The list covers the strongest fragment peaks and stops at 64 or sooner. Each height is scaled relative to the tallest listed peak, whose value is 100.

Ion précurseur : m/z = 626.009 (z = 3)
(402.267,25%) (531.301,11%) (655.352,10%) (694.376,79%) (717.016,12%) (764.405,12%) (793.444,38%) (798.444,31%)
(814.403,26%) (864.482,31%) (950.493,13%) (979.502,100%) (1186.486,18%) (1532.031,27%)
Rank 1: VVKNVGSNVDAVYEVGVK - 0.90
Elemental formula: C83H138N22O27 | Calculated mass: 1875.0102 Da | Explained intensity: 70% | Precursor neutral mass: 1875.005 Da
Assigned peaks:
y4: 402.267
y6: 694.376
y7: 793.444
y8: 864.482
y9: 979.502
b8: 798.444

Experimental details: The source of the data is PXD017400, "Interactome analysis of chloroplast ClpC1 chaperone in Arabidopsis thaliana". Taxonomy: Arabidopsis thaliana. Conditions of this sample: material: rosette leaf, StrepTactin affinity eluate. The peptides come from proteins digested with trypsin. MS used: Q Exactive.